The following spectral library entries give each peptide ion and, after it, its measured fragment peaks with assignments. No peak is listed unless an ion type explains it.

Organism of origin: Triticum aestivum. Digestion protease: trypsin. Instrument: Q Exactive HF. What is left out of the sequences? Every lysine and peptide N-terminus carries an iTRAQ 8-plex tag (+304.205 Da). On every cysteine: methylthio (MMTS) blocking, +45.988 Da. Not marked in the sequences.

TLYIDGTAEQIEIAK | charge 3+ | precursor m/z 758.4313
* 101.071|19 (Q immonium)
* 136.075|42 (Y immonium)
* 201.086|30 (int. AE)
* 243.133|20 (int. IE)
* 305.209|14 (tag ion)
* 406.256|24 (b(1))
* 451.313|97 (y(1))
* 519.339|50 (b(2))
* 522.350|100 (y(2))
* 635.436|41 (y(3))
* 654.405|18 (a(3))
* 682.403|91 (b(3))
* 764.477|70 (y(4))
* 795.487|55 (b(4))
* 877.556|21 (y(5))
* 910.512|45 (b(5))
* 967.535|27 (b(6))
* 1050.572|29 (b(7)-H2O)
* 1068.580|25 (b(7))
* 1139.616|22 (b(8))
* 1268.666|30 (b(9))
* 1396.707|15 (b(10))
Reliability: confident